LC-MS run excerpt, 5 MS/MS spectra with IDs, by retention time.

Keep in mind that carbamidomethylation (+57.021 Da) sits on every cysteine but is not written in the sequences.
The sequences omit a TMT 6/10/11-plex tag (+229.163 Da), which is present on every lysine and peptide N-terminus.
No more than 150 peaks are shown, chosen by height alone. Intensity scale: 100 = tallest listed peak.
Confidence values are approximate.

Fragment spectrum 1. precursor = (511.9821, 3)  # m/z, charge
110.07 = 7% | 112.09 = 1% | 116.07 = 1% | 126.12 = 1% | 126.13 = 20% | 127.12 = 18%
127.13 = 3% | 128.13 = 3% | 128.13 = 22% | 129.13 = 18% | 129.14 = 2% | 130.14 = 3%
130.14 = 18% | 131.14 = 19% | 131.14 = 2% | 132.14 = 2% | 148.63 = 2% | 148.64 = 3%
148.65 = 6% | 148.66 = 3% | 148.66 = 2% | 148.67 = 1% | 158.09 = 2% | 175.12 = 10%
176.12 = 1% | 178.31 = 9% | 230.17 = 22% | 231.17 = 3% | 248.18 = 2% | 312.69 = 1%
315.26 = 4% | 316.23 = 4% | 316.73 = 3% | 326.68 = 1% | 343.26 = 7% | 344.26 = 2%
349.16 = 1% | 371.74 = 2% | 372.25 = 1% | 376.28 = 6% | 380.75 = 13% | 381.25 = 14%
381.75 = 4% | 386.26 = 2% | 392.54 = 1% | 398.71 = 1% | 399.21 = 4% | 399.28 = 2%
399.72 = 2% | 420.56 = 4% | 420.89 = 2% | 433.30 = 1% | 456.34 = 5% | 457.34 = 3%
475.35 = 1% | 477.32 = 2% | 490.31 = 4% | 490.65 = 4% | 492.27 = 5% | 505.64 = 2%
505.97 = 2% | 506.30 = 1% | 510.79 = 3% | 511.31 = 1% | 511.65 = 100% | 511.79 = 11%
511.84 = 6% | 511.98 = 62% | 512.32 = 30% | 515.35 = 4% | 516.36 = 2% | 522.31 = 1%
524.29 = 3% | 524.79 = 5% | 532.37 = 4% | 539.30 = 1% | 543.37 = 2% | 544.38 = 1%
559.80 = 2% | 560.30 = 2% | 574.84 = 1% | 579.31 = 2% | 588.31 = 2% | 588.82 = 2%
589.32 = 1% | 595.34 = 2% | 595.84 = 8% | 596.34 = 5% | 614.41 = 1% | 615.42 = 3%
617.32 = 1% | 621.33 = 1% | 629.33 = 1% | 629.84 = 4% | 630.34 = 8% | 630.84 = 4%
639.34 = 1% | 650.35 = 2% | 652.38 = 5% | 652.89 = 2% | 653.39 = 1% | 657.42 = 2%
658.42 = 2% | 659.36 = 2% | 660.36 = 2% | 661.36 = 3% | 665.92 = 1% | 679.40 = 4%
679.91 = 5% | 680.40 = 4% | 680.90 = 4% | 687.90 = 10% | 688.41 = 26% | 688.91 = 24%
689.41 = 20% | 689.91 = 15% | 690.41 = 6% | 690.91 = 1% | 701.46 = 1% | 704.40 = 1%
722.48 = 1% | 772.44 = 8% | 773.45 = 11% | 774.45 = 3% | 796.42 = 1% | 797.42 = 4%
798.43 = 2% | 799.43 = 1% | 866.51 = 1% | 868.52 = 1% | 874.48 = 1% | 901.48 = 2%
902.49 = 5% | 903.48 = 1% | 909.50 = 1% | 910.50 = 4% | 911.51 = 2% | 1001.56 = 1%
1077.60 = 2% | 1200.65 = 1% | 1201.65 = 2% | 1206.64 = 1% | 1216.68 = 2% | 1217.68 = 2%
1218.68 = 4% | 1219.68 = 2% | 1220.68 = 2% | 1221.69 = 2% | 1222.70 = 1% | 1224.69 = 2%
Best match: ILSNDEVKR isolated at M+2 - very strong, 99%
Backbone bonds with an ion: 7 of 8
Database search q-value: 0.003
Annotated peaks:
175.12 y_1
316.23 y_3++
380.75 y_4++
595.34 y_8++
343.26 b_1
456.34 b_2
543.37 b_3
657.42 b_4
772.44 b_5
901.48 b_6
158.09 y_1-NH3
515.35 y_2-NH3
371.74 y_4-H2O++
315.26 a_1
511.31 prec+++
112.09 imm R-NH3
230.17 cleaved tag
126.12 tag reporter
126.13 tag reporter
127.12 tag reporter
127.13 tag reporter
128.13 tag reporter
128.13 tag reporter
129.13 tag reporter
129.14 tag reporter
130.14 tag reporter
130.14 tag reporter
131.14 tag reporter
131.14 tag reporter
132.14 tag reporter isotope
176.12 y_1 isotope
231.17 cleaved tag isotope
316.73 y_3++ isotope
344.26 b_1 isotope
372.25 y_4-H2O++ isotope
381.25 y_4++ isotope
381.75 y_4++ 2nd isotope
511.65 prec+++ isotope
511.98 prec+++ 2nd isotope
512.32 prec+++ 3rd isotope
516.36 y_2-NH3 isotope
544.38 b_3 isotope
595.84 y_8++ isotope
596.34 y_8++ 2nd isotope
658.42 b_4 isotope
773.45 b_5 isotope
774.45 b_5 2nd isotope
902.49 b_6 isotope
903.48 b_6 2nd isotope

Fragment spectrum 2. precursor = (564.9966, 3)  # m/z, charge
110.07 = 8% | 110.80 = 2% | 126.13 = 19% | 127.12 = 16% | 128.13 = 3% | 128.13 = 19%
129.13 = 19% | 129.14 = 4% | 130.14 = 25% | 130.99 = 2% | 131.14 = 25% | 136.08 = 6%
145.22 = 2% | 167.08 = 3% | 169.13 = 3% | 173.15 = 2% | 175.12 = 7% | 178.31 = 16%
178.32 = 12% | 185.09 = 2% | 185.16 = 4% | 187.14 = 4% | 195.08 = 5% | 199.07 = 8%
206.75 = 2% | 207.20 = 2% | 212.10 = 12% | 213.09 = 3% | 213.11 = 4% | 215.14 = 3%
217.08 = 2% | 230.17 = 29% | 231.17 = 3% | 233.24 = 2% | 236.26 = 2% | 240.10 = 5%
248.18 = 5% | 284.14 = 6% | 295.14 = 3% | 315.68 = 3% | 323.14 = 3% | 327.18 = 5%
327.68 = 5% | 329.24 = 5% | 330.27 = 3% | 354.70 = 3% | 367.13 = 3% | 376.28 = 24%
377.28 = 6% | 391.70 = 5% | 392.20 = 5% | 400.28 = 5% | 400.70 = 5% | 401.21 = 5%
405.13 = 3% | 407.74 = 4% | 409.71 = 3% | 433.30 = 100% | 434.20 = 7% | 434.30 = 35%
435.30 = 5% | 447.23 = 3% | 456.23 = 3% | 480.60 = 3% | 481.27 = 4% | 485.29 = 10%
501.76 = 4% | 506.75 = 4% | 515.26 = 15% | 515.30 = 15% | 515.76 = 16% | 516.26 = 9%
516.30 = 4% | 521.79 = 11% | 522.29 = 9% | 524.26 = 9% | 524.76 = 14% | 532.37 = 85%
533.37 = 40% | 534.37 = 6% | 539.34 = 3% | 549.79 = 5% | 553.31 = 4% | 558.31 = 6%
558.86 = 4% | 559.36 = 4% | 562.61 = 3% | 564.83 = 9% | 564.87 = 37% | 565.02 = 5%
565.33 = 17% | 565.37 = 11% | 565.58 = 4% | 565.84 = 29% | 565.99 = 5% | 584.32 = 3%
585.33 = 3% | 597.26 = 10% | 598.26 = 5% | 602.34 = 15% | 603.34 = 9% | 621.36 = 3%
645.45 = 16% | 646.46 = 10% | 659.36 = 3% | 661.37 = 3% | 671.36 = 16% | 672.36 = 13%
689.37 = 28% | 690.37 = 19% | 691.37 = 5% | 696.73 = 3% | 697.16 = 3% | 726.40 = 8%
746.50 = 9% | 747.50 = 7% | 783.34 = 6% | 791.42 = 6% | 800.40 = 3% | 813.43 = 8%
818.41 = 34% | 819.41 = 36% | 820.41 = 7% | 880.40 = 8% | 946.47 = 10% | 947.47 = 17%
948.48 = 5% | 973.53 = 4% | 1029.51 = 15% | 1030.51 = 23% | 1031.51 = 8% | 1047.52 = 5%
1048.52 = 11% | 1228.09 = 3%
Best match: VADSSEQTLVGK isolated at M+1 - strong, 90%
Backbone bonds with an ion: 11 of 11
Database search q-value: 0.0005
Annotated peaks:
376.28 y_1
433.30 y_2
532.37 y_3
645.45 y_4
746.50 y_5
329.24 b_1
400.28 b_2
515.30 b_3
602.34 b_4
689.37 b_5
818.41 b_6
946.47 b_7
1047.52 b_8
584.32 b_4-H2O
671.36 b_5-H2O
800.40 b_6-H2O
1029.51 b_8-H2O
661.37 a_5
187.14 int(TL-CO)
199.07 int(SE-H2O)
215.14 int(TL)
217.08 int(SE)
230.17 cleaved tag
126.13 tag reporter
127.12 tag reporter
128.13 tag reporter
128.13 tag reporter
129.13 tag reporter
129.14 tag reporter
130.14 tag reporter
131.14 tag reporter
231.17 cleaved tag isotope
377.28 y_1 isotope
434.30 y_2 isotope
435.30 y_2 2nd isotope
533.37 y_3 isotope
534.37 y_3 2nd isotope
585.33 b_4-H2O isotope
603.34 b_4 isotope
646.46 y_4 isotope
672.36 b_5-H2O isotope
690.37 b_5 isotope
691.37 b_5 2nd isotope
747.50 y_5 isotope
819.41 b_6 isotope
820.41 b_6 2nd isotope
947.47 b_7 isotope
948.48 b_7 2nd isotope
1030.51 b_8-H2O isotope
1031.51 b_8-H2O 2nd isotope
1048.52 b_8 isotope

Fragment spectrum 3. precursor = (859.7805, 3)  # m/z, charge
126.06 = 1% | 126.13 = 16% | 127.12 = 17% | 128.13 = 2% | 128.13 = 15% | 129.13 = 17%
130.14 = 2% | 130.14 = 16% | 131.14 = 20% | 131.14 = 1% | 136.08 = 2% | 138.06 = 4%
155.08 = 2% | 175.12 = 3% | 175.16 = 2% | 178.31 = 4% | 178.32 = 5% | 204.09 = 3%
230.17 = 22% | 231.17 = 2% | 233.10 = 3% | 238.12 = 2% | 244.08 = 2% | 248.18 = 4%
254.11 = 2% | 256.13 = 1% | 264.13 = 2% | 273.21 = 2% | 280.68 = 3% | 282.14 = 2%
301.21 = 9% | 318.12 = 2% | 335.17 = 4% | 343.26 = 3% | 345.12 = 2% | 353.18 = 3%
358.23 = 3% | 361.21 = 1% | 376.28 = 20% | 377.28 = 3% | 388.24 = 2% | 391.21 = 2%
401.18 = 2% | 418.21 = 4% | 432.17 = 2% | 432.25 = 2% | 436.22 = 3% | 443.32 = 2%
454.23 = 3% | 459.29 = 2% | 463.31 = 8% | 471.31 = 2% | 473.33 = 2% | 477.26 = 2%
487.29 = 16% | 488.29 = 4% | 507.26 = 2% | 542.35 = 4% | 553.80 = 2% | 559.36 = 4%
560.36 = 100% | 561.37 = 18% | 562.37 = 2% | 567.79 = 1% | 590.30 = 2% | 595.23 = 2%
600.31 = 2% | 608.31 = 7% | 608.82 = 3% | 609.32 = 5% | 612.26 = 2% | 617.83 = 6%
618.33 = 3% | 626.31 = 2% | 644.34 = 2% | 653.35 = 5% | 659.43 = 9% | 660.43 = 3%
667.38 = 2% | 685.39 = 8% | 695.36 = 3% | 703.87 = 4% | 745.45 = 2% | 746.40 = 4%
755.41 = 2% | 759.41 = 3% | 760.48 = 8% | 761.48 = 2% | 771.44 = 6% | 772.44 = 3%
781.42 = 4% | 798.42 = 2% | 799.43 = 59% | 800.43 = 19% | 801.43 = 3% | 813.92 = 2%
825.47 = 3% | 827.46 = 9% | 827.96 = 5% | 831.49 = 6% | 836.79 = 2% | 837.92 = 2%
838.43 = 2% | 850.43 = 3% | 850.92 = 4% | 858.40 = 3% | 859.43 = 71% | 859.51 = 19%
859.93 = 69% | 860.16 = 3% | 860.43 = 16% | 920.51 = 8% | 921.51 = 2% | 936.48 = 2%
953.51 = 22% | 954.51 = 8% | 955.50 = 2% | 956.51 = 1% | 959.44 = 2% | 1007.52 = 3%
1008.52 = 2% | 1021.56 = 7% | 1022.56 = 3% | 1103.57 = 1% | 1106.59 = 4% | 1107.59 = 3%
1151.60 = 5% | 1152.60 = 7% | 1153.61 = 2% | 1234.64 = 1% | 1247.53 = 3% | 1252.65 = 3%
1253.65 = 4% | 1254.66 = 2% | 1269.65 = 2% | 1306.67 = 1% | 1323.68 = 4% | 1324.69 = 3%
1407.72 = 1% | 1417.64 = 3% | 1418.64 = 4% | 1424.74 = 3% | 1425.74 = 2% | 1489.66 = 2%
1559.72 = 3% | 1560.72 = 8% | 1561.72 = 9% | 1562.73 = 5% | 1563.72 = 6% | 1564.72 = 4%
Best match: AWPTNPGPTTATMTCTVPSK isolated at M+1 - very strong, 99%
Backbone bonds with an ion: 16 of 19
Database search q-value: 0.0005
Annotated peaks:
376.28 y_1
463.31 y_2
560.36 y_3
280.68 y_3++
659.43 y_4
760.48 y_5
920.51 y_6
1021.56 y_7
1152.60 y_8
1253.65 y_9
301.21 b_1
487.29 b_2
685.39 b_4
799.43 b_5
953.51 b_7
1151.60 b_9
1252.65 b_10
1323.68 b_11
1424.74 b_12
542.35 y_3-H2O
567.79 y_8-H2O++
667.38 b_4-H2O
781.42 b_5-H2O
936.48 b_7-NH3
1234.64 b_10-H2O
1306.67 b_11-NH3
1407.72 b_12-NH3
273.21 a_1
459.29 a_2
771.44 a_5
155.08 int(PG)
233.10 int(TM)
238.12 int(GPT-H2O)
256.13 int(GPT)
353.18 int(PGPT)
454.23 int(PGPTT)
230.17 cleaved tag
126.13 tag reporter
127.12 tag reporter
128.13 tag reporter
128.13 tag reporter
129.13 tag reporter
130.14 tag reporter
130.14 tag reporter
131.14 tag reporter
131.14 tag reporter
231.17 cleaved tag isotope
377.28 y_1 isotope
488.29 b_2 isotope
561.37 y_3 isotope
562.37 y_3 2nd isotope
660.43 y_4 isotope
761.48 y_5 isotope
772.44 a_5 isotope
800.43 b_5 isotope
801.43 b_5 2nd isotope
921.51 y_6 isotope
954.51 b_7 isotope
1022.56 y_7 isotope
1153.61 y_8 isotope
1254.66 y_9 isotope
1324.69 b_11 isotope
1425.74 b_12 isotope

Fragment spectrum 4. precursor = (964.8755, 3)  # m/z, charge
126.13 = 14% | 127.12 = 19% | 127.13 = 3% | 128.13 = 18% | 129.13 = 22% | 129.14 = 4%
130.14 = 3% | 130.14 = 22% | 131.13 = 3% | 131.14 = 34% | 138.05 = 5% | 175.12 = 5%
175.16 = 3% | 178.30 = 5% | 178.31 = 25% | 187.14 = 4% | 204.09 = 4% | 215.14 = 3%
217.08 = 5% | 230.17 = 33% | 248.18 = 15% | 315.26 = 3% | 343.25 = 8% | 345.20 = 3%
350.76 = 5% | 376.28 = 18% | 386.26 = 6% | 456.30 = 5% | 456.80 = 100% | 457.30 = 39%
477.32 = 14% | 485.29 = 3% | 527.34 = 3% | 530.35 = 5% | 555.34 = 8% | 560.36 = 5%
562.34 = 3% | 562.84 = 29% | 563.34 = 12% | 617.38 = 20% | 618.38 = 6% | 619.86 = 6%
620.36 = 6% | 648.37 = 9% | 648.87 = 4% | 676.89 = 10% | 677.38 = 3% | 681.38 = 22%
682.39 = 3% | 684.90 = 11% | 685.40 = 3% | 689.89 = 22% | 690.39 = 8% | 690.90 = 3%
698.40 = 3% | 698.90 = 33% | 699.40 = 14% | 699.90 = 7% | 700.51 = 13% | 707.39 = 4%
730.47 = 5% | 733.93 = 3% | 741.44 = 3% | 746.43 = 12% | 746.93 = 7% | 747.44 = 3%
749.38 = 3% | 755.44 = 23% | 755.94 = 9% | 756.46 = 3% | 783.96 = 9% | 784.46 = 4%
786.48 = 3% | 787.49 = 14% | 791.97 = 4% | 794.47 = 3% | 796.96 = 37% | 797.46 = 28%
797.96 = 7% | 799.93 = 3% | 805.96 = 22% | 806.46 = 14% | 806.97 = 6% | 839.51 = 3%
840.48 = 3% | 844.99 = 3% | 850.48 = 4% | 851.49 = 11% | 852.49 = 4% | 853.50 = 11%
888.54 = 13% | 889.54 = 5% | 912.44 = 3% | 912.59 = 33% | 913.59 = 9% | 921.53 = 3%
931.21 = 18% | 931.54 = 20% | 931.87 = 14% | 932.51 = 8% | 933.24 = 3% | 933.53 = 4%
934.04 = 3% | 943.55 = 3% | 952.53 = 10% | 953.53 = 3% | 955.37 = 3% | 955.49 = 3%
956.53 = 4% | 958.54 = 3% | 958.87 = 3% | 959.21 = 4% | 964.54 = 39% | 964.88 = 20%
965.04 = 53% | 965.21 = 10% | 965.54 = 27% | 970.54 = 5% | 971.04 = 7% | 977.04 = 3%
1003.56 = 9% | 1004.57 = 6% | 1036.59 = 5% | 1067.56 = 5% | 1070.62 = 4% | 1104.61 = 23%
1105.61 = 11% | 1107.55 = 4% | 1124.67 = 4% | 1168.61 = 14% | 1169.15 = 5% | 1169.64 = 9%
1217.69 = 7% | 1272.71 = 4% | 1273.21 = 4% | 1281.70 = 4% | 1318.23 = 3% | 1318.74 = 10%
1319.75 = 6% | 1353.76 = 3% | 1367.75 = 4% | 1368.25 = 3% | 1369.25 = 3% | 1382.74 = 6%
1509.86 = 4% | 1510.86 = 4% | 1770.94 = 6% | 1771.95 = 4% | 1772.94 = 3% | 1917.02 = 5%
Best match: IKPDPDNGTITITDTGIGM[Oxidation]TK isolated at M+1 - very strong, 99%
Backbone bonds with an ion: 17 of 20
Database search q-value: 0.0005
Annotated peaks:
376.28 y_1
477.32 y_2
681.38 y_4
794.47 y_5
851.49 y_6
952.53 y_7
1067.56 y_8
1168.61 y_9
1281.70 y_10
1382.74 y_11
343.25 b_1
700.51 b_2
350.76 b_2++
912.59 b_4
456.80 b_4++
1124.67 b_6
562.84 b_6++
619.86 b_7++
648.37 b_8++
698.90 b_9++
1509.86 b_10
755.44 b_10++
805.96 b_11++
970.54 b_14++
560.36 y_3-CH4SO
617.38 y_4-CH4SO
787.49 y_6-CH4SO
888.54 y_7-CH4SO
1003.56 y_8-CH4SO
1104.61 y_9-CH4SO
1217.69 y_10-CH4SO
1318.74 y_11-CH4SO
689.89 b_9-H2O++
746.43 b_10-H2O++
796.96 b_11-H2O++
853.50 b_12-H2O++
315.26 a_1
958.54 prec-H2O+++
964.54 prec+++
187.14 int(TI-CO)
215.14 int(TI)
217.08 int(TD)
230.17 cleaved tag
126.13 tag reporter
127.12 tag reporter
127.13 tag reporter
128.13 tag reporter
129.13 tag reporter
129.14 tag reporter
130.14 tag reporter
130.14 tag reporter
131.13 tag reporter
131.14 tag reporter
457.30 b_4++ isotope
563.34 b_6++ isotope
618.38 y_4-CH4SO isotope
620.36 b_7++ isotope
648.87 b_8++ isotope
682.39 y_4 isotope
690.39 b_9-H2O++ isotope
690.90 b_9-H2O++ 2nd isotope
699.40 b_9++ isotope
699.90 b_9++ 2nd isotope
746.93 b_10-H2O++ isotope
747.44 b_10-H2O++ 2nd isotope
755.94 b_10++ isotope
797.46 b_11-H2O++ isotope
797.96 b_11-H2O++ 2nd isotope
806.46 b_11++ isotope
806.97 b_11++ 2nd isotope
852.49 y_6 isotope
889.54 y_7-CH4SO isotope
913.59 b_4 isotope
953.53 y_7 isotope
958.87 prec-H2O+++ isotope
959.21 prec-H2O+++ 2nd isotope
964.88 prec+++ isotope
965.21 prec+++ 2nd isotope
965.54 prec+++ 3rd isotope
971.04 b_14++ isotope
1004.57 y_8-CH4SO isotope
1105.61 y_9-CH4SO isotope
1319.75 y_11-CH4SO isotope
1510.86 b_10 isotope

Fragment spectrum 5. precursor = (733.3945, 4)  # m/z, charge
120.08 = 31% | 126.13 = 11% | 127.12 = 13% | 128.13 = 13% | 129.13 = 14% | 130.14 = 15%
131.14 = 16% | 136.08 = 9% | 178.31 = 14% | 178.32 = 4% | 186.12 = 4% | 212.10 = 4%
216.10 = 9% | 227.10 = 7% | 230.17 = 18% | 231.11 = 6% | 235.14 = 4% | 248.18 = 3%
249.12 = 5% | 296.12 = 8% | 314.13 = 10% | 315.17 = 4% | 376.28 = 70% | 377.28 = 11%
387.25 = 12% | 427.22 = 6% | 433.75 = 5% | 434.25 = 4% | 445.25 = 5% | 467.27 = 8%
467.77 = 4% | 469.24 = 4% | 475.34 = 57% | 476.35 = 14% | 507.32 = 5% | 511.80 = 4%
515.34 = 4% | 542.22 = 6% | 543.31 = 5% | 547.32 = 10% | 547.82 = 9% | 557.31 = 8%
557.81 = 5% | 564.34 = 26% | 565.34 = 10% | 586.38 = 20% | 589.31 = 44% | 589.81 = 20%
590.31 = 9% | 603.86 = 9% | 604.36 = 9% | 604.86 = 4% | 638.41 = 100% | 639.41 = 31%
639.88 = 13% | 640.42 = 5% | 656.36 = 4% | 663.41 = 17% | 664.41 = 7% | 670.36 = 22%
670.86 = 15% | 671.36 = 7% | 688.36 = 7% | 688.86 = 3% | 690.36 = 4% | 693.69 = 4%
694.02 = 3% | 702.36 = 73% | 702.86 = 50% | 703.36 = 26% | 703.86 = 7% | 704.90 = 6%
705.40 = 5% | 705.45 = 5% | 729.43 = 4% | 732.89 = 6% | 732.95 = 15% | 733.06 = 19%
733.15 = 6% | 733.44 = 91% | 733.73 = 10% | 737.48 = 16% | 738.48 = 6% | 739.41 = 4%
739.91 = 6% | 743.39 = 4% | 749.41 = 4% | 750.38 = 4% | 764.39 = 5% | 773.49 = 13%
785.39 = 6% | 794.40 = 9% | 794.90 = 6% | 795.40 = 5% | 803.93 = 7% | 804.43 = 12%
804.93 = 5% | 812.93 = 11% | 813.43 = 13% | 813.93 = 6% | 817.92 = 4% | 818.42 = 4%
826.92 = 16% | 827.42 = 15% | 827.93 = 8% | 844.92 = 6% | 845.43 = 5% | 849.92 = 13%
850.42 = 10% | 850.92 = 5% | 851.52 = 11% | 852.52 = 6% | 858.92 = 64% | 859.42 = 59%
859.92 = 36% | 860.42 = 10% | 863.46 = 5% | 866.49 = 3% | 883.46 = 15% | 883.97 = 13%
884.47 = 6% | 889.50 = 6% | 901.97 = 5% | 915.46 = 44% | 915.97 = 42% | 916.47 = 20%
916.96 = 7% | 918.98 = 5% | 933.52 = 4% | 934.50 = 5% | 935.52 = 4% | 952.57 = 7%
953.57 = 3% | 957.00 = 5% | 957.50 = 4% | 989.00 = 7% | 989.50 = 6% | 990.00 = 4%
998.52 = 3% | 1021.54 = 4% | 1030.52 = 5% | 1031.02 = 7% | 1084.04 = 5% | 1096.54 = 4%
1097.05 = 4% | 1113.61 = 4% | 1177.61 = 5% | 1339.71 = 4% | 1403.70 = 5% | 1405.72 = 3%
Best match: AKDCPM[Oxidation]PEPSELFTNVYVK isolated at M+2 - strong, 95%
Backbone bonds with an ion: 13 of 18
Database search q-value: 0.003
Annotated peaks:
376.28 y_1
475.34 y_2
638.41 y_3
737.48 y_4
851.52 y_5
952.57 y_6
998.52 y_15++
773.49 b_3
387.25 b_3++
933.52 b_4
467.27 b_4++
1177.61 b_6
589.31 b_6++
1403.70 b_8
702.36 b_8++
794.40 b_10++
858.92 b_11++
915.46 b_12++
989.00 b_13++
1096.54 b_15++
1113.61 b_6-CH4SO
1339.71 b_8-CH4SO
785.39 b_10-H2O++
849.92 b_11-H2O++
1030.52 b_14-H2O++
732.89 prec++++
216.10 int(TN)
227.10 int(PE)
231.11 int(FT-H2O)
249.12 int(FT)
296.12 int(EPS-H2O)
314.13 int(EPS)
315.17 int(TNV)
427.22 int(PSEL)
120.08 imm F
136.08 imm Y
230.17 cleaved tag
126.13 tag reporter
127.12 tag reporter
128.13 tag reporter
129.13 tag reporter
130.14 tag reporter
131.14 tag reporter
377.28 y_1 isotope
467.77 b_4++ isotope
476.35 y_2 isotope
589.81 b_6++ isotope
590.31 b_6++ 2nd isotope
639.41 y_3 isotope
640.42 y_3 2nd isotope
702.86 b_8++ isotope
703.36 b_8++ 2nd isotope
703.86 b_8++ 3rd isotope
733.15 prec++++ isotope
738.48 y_4 isotope
794.90 b_10++ isotope
795.40 b_10++ 2nd isotope
850.42 b_11-H2O++ isotope
850.92 b_11-H2O++ 2nd isotope
852.52 y_5 isotope
859.42 b_11++ isotope
859.92 b_11++ 2nd isotope
860.42 b_11++ 3rd isotope
915.97 b_12++ isotope
916.47 b_12++ 2nd isotope
916.96 b_12++ 3rd isotope
953.57 y_6 isotope
989.50 b_13++ isotope
990.00 b_13++ 2nd isotope
1031.02 b_14-H2O++ isotope
1097.05 b_15++ isotope

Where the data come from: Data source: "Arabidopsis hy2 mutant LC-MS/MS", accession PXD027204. The specimen is from Arabidopsis thaliana. Enzymatic digestion was performed using trypsin. Acquisition details: instrument Orbitrap Fusion Lumos, fragmentation HCD.